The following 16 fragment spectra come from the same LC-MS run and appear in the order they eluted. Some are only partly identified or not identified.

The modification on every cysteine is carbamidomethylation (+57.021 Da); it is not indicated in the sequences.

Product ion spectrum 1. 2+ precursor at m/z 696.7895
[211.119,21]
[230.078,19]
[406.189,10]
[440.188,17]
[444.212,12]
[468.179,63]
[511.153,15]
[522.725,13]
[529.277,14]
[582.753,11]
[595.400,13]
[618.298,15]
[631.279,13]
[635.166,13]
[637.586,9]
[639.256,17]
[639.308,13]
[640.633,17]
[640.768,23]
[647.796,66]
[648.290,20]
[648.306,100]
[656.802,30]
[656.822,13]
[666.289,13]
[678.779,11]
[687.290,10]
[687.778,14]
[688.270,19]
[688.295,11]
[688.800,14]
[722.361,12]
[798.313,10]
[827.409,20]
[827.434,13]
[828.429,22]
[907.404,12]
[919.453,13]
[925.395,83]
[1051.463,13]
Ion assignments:
| m/z | ion |
|---|---|
| 925.395 | y9 |
| 230.078 | b2 |
| 468.179 | b4 |
| 666.289 | b6 |
| 827.434 | y9-H3PO4 |
| 907.404 | y9-H2O |
| 522.725 | y10-H2O^2 |
| 1051.463 | b11-H3PO4 |
| 440.188 | a4 |
| 647.796 | precursor-H3PO4^2 |
| 687.778 | precursor-H2O^2 |
| 688.270 | precursor-NH3^2 |
| 444.212 | internal PTTGS |
Leading candidate: NDTHPTTGSAS[+79.9663]PK (prob. 0.35); alternatively NDTHPTTGS[+79.9663]ASPK (prob. 0.30); alternatively NDTHPTT[+79.9663]GSASPK (prob. 0.20)
Protein's organism: Homo sapiens

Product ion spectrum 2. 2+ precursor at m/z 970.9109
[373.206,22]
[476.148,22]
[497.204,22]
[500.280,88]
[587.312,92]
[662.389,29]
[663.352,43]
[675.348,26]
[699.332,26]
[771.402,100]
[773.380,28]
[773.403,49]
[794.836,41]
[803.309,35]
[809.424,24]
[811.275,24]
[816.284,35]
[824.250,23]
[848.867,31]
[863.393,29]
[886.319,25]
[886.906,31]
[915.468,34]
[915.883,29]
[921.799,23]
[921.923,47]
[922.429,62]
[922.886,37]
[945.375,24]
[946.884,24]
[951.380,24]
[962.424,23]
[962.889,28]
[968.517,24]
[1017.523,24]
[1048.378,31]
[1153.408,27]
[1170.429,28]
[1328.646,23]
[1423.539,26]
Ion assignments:
| m/z | ion |
|---|---|
| 500.280 | y4 |
| 587.312 | y5 |
| 771.402 | y7 |
| 915.468 | y9 |
| 1328.646 | y13 |
| 811.275 | b7 |
| 1170.429 | b11 |
| 699.332 | y14-H3PO4^2 |
| 1153.408 | b11-NH3 |
| 1423.539 | b14-H2O |
| 921.923 | precursor-H3PO4^2 |
| 922.429 | precursor-H3PO4^2 13C |
Leading candidate: TDTQS[+79.9663]PTNTGSPSSPQQK (prob. 0.85)
Mods: phosphorylation on S5 | Explained intensity: 42% | Protein's organism: Homo sapiens

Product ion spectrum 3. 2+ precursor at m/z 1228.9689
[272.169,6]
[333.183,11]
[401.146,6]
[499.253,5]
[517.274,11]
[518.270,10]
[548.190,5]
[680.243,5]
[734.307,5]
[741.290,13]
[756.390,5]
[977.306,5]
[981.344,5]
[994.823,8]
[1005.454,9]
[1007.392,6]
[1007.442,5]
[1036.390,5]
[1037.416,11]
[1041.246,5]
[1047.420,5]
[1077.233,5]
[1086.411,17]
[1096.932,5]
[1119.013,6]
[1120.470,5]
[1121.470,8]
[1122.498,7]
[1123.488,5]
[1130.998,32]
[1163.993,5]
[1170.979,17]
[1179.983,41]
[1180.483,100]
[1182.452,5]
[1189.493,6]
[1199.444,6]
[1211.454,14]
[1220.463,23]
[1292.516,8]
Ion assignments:
| m/z | ion |
|---|---|
| 333.183 | y3 |
| 517.274 | y5 |
| 741.290 | y7 |
| 1005.454 | b9 |
| 1120.470 | b10 |
| 1292.516 | b12 |
| 499.253 | y5-H2O |
| 756.390 | y8-H3PO4 |
| 1179.983 | precursor-H3PO4^2 |
| 1220.463 | precursor-NH3^2 |
| 1180.483 | precursor-H3PO4^2 13C |
Leading candidate: GQTPNHNQQDGDS[+79.9663]GSLGS[+79.9663]PSASR (prob. 0.45); alternatively GQTPNHNQQDGDSGS[+79.9663]LGS[+79.9663]PSASR (prob. 0.25); alternatively GQTPNHNQQDGDS[+79.9663]GSLGSPS[+79.9663]ASR (prob. 0.10)

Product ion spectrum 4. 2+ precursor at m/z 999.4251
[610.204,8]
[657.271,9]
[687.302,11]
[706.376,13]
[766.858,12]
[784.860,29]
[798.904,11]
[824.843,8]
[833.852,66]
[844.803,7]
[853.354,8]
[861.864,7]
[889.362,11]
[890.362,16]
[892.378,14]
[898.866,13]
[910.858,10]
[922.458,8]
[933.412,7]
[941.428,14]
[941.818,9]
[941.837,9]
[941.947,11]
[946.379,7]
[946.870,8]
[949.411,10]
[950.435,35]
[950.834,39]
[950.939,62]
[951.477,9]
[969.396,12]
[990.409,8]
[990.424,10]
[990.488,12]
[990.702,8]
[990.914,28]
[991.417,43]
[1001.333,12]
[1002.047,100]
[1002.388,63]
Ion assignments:
| m/z | ion |
|---|---|
| 706.376 | y6 |
| 833.852 | y14^2 |
| 990.488 | y9-H3PO4 |
| 784.860 | y14-H3PO4^2 |
| 824.843 | y14-H2O^2 |
| 889.362 | y15-H2O^2 |
| 892.378 | b8-H2O |
| 950.435 | precursor-H3PO4^2 |
| 990.424 | precursor-H2O^2 |
| 990.914 | precursor-NH3^2 |
| 950.939 | precursor-H3PO4^2 13C |
| 991.417 | precursor-NH3^2 13C |
Leading candidate: TTEPEQSHS[+79.9663]NTSTLTER (prob. 0.40); alternatively TTEPEQSHSNT[+79.9663]STLTER (prob. 0.10)

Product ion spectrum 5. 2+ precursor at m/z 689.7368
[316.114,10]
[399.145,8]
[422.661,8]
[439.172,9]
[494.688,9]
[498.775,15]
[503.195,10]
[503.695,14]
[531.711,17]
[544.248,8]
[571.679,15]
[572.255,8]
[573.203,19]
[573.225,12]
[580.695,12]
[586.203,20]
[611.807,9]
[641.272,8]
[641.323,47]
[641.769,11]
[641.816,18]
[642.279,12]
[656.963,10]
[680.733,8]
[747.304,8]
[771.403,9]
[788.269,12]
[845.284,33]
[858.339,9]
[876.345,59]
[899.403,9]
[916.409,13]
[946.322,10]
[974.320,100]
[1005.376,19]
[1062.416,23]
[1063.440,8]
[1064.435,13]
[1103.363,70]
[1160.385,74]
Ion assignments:
| m/z | ion |
|---|---|
| 586.203 | b5 |
| 788.269 | b7 |
| 845.284 | b8 |
| 974.320 | b9 |
| 1103.363 | b10 |
| 1160.385 | b11 |
| 580.695 | b11^2 |
| 747.304 | b8-H3PO4 |
| 876.345 | b9-H3PO4 |
| 1005.376 | b10-H3PO4 |
| 503.195 | b10-H3PO4^2 |
| 1062.416 | b11-H3PO4 |
| 531.711 | b11-H3PO4^2 |
| 946.322 | a9 |
| 680.733 | precursor-H2O^2 |
| 316.114 | internal GEE |
Leading candidate: [-17.0265]-QAS[+79.9663]VHDSGEEGEA (prob. 0.95)
Mods: cyclisation to pyroglutamate on the N-terminus and phosphorylation on S3 | Explained intensity: 62% | Protein's organism: Homo sapiens

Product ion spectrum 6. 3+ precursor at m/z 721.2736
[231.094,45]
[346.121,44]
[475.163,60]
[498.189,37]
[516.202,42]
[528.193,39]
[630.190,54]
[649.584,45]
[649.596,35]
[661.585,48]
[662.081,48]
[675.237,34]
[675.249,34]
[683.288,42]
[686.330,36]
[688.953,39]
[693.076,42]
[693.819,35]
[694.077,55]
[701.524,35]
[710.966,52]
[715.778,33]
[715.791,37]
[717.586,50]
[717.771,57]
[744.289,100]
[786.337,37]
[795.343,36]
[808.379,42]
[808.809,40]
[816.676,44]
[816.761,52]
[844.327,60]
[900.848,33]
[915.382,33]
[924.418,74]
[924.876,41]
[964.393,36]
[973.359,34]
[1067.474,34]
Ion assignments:
| m/z | ion |
|---|---|
| 715.778 | y11^2 |
| 744.289 | y12^2 |
| 808.809 | y13^2 |
| 844.327 | y14^2 |
| 973.359 | y16^2 |
| 346.121 | b3 |
| 475.163 | b4 |
| 675.249 | b6 |
| 528.193 | b5-H2O |
Leading candidate: TDEEAEGPY[+79.9663]SDNEM[+15.9949]LTHK (prob. 0.55); alternatively TDEEAEGPYS[+79.9663]DNEM[+15.9949]LTHK (prob. 0.20); alternatively TDEEAEGPYSDNEM[+15.9949]LT[+79.9663]HK (prob. 0.10)
Protein's organism: Homo sapiens

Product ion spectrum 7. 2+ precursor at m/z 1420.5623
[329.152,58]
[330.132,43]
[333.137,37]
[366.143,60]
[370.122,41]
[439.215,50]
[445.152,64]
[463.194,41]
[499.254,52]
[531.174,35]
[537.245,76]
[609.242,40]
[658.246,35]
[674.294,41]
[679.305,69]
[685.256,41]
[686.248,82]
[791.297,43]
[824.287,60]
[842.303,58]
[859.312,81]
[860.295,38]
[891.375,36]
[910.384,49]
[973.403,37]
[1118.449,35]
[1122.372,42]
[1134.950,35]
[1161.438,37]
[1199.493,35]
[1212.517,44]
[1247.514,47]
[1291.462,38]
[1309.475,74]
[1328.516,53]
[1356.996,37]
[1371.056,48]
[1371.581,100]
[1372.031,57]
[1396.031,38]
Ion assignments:
| m/z | ion |
|---|---|
| 537.245 | y5 |
| 1309.475 | y12 |
| 1247.514 | b11 |
| 1291.462 | y12-H2O |
| 685.256 | b6-H2O |
| 686.248 | b6-NH3 |
| 859.312 | b8-H2O |
| 860.295 | b8-NH3 |
| 973.403 | b9-NH3 |
| 1371.581 | precursor-H3PO4^2 |
| 499.254 | internal IQEQ |
Leading candidate: ENMAQESSIQEQGVTSNTS[+79.9663]DSESSSK (prob. 0.15); alternatively ENMAQESSIQEQGVTSNTSDS[+79.9663]ESSSK (prob. 0.15); alternatively ENMAQESSIQEQGVTSNTSDSES[+79.9663]SSK (prob. 0.10); alternatively ENMAQESSIQEQGVTSNTSDSESS[+79.9663]SK (prob. 0.05)

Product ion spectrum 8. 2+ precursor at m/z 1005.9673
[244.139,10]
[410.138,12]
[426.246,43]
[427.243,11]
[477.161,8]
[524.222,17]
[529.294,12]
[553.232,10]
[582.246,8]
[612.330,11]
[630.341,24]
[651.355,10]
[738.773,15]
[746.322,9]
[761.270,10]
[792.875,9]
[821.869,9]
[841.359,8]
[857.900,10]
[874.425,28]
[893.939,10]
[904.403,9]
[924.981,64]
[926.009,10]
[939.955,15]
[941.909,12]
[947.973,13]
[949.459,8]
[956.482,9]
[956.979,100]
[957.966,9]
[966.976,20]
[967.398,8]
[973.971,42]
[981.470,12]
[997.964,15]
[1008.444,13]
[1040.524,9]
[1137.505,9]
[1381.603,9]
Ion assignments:
| m/z | ion |
|---|---|
| 630.341 | y6 |
| 874.425 | y8 |
| 244.139 | b2 |
| 524.222 | b4 |
| 1137.505 | b10 |
| 1381.603 | b12 |
| 904.403 | b16^2 |
| 612.330 | y6-H2O |
| 426.246 | b4-H3PO4 |
| 651.355 | b7-H3PO4 |
| 956.979 | precursor-H3PO4^2 |
| 973.971 | precursor-CH4SO^2 |
Leading candidate: SRLS[+79.9663]PAGEMKPM[+15.9949]PLSEGK (prob. 0.85)
Mods: phosphorylation on S4 and oxidation on M12 | Explained intensity: 46% | Protein's organism: Homo sapiens

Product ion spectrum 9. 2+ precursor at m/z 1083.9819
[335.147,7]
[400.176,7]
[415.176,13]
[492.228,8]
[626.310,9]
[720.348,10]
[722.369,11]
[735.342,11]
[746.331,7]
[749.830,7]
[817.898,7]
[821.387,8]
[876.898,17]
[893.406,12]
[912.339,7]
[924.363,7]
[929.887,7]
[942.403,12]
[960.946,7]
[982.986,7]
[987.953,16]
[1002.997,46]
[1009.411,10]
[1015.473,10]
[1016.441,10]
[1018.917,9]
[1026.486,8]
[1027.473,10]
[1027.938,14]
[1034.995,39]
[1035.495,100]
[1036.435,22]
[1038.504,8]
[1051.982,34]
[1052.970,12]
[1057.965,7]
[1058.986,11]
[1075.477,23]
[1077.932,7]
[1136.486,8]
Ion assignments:
| m/z | ion |
|---|---|
| 335.147 | y2 |
| 720.348 | y6 |
| 821.387 | y7 |
| 876.898 | y15^2 |
| 415.176 | b4 |
| 746.331 | y13-NH3^2 |
| 1034.995 | precursor-H3PO4^2 |
| 1051.982 | precursor-CH4SO^2 |
| 1075.477 | precursor-NH3^2 |
Leading candidate: SPTEPM[+15.9949]PPRGS[+79.9663]LTGVQTCR (prob. 0.50); alternatively S[+79.9663]PTEPM[+15.9949]PPRGSLTGVQTCR (prob. 0.05)

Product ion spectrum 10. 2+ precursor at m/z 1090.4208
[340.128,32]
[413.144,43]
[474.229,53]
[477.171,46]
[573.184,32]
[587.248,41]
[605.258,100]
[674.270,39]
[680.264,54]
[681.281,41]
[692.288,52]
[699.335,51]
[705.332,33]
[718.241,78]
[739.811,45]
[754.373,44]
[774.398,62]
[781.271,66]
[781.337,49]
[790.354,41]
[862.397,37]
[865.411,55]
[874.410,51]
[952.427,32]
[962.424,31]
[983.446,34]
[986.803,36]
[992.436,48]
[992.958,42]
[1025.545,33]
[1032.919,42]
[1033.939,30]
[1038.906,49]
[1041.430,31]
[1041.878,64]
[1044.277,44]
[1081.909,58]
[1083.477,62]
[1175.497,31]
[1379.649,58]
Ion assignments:
| m/z | ion |
|---|---|
| 474.229 | y4 |
| 699.335 | y6 |
| 477.171 | b4 |
| 605.258 | b5 |
| 692.288 | b6 |
| 865.411 | y8-H3PO4 |
| 587.248 | b5-H2O |
| 674.270 | b6-H2O |
| 781.271 | b13-NH3^2 |
| 1041.430 | precursor-H3PO4^2 |
| 1081.909 | precursor-NH3^2 |
Leading candidate: TEMDKSPFNS[+79.9663]PS[+79.9663]PQDSPR (prob. 0.80); alternatively TEMDKS[+79.9663]PFNSPS[+79.9663]PQDSPR (prob. 0.05)
Protein's organism: Homo sapiens

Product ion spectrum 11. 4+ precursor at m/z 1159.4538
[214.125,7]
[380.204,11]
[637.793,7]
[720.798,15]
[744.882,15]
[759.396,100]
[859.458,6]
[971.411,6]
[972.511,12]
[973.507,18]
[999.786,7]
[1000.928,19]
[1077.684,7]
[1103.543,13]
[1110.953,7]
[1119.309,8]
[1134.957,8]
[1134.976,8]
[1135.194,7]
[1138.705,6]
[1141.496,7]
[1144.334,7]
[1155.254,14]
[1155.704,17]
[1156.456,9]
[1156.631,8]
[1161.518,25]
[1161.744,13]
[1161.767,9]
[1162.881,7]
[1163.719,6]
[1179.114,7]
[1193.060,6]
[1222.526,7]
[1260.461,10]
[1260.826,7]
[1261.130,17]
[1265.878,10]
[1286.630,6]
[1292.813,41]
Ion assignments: -
Leading candidate: none found

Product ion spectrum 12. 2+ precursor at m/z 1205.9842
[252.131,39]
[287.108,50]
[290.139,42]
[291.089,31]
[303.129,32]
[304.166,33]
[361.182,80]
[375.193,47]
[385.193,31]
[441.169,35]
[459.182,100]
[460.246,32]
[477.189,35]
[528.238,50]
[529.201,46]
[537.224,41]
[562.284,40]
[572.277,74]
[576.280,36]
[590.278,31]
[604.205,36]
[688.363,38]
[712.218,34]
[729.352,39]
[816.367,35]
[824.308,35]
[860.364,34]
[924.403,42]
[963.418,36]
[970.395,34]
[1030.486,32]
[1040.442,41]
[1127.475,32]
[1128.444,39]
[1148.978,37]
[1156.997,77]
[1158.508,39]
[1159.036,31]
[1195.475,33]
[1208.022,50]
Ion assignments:
| m/z | ion |
|---|---|
| 361.182 | y3 |
| 460.246 | y4 |
| 688.363 | y6 |
| 970.395 | y8 |
| 1128.444 | y10 |
| 303.129 | b3 |
| 477.189 | b5 |
| 590.278 | b6 |
| 1030.486 | y10-H3PO4 |
| 459.182 | b5-H2O |
| 572.277 | b6-H2O |
| 562.284 | a6 |
| 1156.997 | precursor-H3PO4^2 |
Leading candidate: SQSSSLLDM[+15.9949]GNM[+15.9949]SAS[+79.9663]DLDVADR (prob. 0.85); alternatively SQSSSLLDM[+15.9949]GNM[+15.9949]S[+79.9663]ASDLDVADR (prob. 0.05)
Mods: oxidation on M9, oxidation on M12 and phosphorylation on S15 | Explained intensity: 38% | Protein's organism: Homo sapiens

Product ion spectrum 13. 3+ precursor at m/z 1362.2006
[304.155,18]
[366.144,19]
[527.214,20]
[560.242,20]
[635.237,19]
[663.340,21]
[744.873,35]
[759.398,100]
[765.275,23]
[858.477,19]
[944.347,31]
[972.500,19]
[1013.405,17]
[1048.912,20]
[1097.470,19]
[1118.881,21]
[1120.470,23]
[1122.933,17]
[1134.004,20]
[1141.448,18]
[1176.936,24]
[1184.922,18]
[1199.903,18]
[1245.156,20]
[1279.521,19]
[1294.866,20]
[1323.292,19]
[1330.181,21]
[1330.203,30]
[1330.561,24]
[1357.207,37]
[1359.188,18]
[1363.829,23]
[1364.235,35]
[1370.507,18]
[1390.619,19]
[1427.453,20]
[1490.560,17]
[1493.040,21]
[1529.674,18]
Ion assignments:
| m/z | ion |
|---|---|
| 759.398 | y7 |
| 858.477 | y8 |
| 972.500 | y9 |
| 944.347 | b7 |
| 1490.560 | y27-NH3^2 |
Leading candidate: EETEYEYSGSEEEDDSHGEEGEPSS[+79.9663]IMNVPGESTLR (prob. 0.20); alternatively EETEYEYSGSEEEDDSHGEEGEPS[+79.9663]SIMNVPGESTLR (prob. 0.10); alternatively EETEYEYSGSEEEDDS[+79.9663]HGEEGEPSSIMNVPGESTLR (prob. 0.05); alternatively EETEYEYSGS[+79.9663]EEEDDSHGEEGEPSSIMNVPGESTLR (prob. 0.05)

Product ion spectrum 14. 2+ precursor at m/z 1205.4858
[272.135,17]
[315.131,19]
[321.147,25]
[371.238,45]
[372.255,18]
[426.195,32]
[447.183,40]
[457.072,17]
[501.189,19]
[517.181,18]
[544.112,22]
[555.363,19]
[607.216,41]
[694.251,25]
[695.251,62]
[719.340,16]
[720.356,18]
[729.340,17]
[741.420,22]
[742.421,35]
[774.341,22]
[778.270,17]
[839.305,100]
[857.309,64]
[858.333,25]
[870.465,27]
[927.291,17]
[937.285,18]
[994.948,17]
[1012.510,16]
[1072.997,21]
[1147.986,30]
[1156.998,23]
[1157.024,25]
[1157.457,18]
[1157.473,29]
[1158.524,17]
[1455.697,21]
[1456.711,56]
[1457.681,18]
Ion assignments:
| m/z | ion |
|---|---|
| 371.238 | y3 |
| 555.363 | y5 |
| 741.420 | y7 |
| 870.465 | y8 |
| 1455.697 | y13 |
| 719.340 | y13-H2O^2 |
| 447.183 | b4-H3PO4 |
| 607.216 | b5-H3PO4 |
| 694.251 | b6-H3PO4 |
| 857.309 | b7-H3PO4 |
| 937.285 | b7-H2O |
Leading candidate: T[+79.9663]FSECSYPETEEEGEALPVR (prob. 0.65); alternatively TFS[+79.9663]ECSYPETEEEGEALPVR (prob. 0.15); alternatively TFSECS[+79.9663]YPETEEEGEALPVR (prob. 0.05)
Protein's organism: Homo sapiens

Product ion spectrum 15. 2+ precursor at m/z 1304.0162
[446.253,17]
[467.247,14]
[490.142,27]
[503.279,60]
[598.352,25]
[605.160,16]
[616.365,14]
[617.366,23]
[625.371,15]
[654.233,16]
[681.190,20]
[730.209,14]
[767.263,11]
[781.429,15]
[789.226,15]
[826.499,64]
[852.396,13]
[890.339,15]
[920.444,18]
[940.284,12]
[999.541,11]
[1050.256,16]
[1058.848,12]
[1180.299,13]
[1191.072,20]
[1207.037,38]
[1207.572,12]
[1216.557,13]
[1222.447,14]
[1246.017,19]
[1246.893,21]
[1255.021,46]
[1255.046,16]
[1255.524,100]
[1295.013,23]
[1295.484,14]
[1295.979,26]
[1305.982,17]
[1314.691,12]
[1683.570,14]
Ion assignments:
| m/z | ion |
|---|---|
| 446.253 | y4 |
| 503.279 | y5 |
| 616.365 | y6 |
| 826.499 | y8 |
| 1314.691 | y13 |
| 490.142 | b5 |
| 1050.256 | b9 |
| 598.352 | y6-H2O |
| 852.396 | y16-NH3^2 |
| 789.226 | b8-H3PO4 |
| 1222.447 | b23-NH3^2 |
| 1255.021 | precursor-H3PO4^2 |
| 1295.013 | precursor-H2O^2 |
| 1295.484 | precursor-NH3^2 |
| 1255.524 | precursor-H3PO4^2 13C |
| 1295.979 | precursor-NH3^2 13C |
Leading candidate: HGS[+79.9663]GADS[+79.9663]DYENTQSGDPLLGLEGK (prob. 0.75); alternatively HGS[+79.9663]GADSDY[+79.9663]ENTQSGDPLLGLEGK (prob. 0.10)
Protein's organism: Homo sapiens

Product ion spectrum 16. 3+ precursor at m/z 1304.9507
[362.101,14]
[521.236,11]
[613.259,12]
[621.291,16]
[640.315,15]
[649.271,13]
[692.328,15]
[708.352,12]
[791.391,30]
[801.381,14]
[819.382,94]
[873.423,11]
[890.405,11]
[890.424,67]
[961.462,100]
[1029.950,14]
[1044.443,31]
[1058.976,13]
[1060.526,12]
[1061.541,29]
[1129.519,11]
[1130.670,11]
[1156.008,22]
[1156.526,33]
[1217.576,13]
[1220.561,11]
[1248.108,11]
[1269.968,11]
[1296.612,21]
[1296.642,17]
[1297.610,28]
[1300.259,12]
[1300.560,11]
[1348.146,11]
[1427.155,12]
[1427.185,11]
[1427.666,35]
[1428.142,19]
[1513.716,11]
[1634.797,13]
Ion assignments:
| m/z | ion |
|---|---|
| 1044.443 | y10 |
| 1248.108 | y24^2 |
| 1296.612 | y25^2 |
| 1427.155 | y27^2 |
| 1217.576 | y35^3 |
| 649.271 | b5 |
| 819.382 | b7 |
| 890.424 | b8 |
| 961.462 | b9 |
| 1060.526 | b10 |
| 1220.561 | b11 |
| 613.259 | y12-H2O^2 |
| 801.381 | b7-H2O |
| 791.391 | a7 |
| 1427.666 | y27^2 13C |
Leading candidate: VYQEEGLAAVCTPALRPPS[+79.9663]PGPVLSQAPEDEGGSPEK (prob. 0.45); alternatively VYQEEGLAAVCTPALRPPSPGPVLS[+79.9663]QAPEDEGGSPEK (prob. 0.40)
Protein's organism: Homo sapiens

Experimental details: Sampled organism(s): Homo sapiens. Proteins were cut into peptides with trypsin. Measured on autoflex.